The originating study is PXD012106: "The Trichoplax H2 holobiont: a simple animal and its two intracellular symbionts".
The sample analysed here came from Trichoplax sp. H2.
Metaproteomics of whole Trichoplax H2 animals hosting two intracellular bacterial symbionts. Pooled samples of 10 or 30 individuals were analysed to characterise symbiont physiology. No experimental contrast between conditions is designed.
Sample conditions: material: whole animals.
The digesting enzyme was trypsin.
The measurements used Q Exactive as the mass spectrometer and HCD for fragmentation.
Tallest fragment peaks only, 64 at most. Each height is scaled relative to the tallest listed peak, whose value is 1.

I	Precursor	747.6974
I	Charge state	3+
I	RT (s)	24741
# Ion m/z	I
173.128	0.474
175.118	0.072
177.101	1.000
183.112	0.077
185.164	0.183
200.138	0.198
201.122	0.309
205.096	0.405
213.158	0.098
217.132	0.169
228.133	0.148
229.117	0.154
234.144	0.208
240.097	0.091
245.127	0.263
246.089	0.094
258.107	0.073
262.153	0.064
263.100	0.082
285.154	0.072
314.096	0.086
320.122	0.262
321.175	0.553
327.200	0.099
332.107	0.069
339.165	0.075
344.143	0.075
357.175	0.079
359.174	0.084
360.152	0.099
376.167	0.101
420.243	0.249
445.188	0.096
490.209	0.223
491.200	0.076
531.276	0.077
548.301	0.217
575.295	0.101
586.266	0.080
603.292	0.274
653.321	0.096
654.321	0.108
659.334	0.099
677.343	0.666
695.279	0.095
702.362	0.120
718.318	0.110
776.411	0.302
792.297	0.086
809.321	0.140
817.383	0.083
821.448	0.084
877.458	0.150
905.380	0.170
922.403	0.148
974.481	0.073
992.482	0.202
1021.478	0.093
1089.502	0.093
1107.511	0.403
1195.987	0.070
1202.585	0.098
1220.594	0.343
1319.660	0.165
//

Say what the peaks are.
173.13 (internal TV-CO); 177.10 (a2); 183.11 (internal TV-H2O); 185.16 (internal IV-CO); 200.14 (internal NI-CO); 201.12 (internal TV); 205.10 (b2); 213.16 (internal IV); 217.13 (internal PF-CO); 228.13 (internal NI); 229.12 (internal LD); 234.14 (y2); 240.10 (internal EQ-H2O); 245.13 (internal PF); 246.09 (internal MN); 258.11 (internal EQ); 263.10 (internal FD); 314.10 (internal DDT-H2O); 320.12 (b3); 321.18 (y3); 327.20 (internal NIV); 332.11 (internal DDT); 339.17 (internal VEQ-H2O); 344.14 (internal LDD); 357.18 (internal VEQ); 359.17 (internal MNI); 360.15 (internal FDP); 376.17 (internal PFM); 420.24 (y4); 445.19 (internal LDDT); 490.21 (internal PFMN); 531.28 (y5-NH3); 548.30 (y5); 603.29 (internal PFMNI); 659.33 (y6-H2O); 677.34 (y6); 695.28 (b6); 702.36 (internal PFMNIV); 776.41 (y7); 792.30 (b7-NH3); 809.32 (b7); 877.46 (y8); 905.38 (b8-NH3); 922.40 (b8); 974.48 (y9-H2O); 992.48 (y9); 1021.48 (b9); 1089.50 (y10-H2O); 1107.51 (y10); 1202.59 (y11-H2O); 1220.59 (y11); 1319.66 (y12)

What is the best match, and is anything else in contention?
1) GFDPFMNIVLDDTVEQVSSK, probability 99%

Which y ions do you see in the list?
y2, y3, y4, y5, y6, y7, y8, y9, y10, y11 and y12.

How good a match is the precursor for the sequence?
The theoretical m/z is 747.6963, which gives an error of +1.5 ppm.

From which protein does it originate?
Small nuclear ribonucleoprotein G (TRIADDRAFT_38015, B3S395, Trichoplax adhaerens), residues 33 to 52.

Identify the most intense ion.
The m/z 177.101 peak is a2, meaning the first 2 residues (GF), charge 1+, minus CO.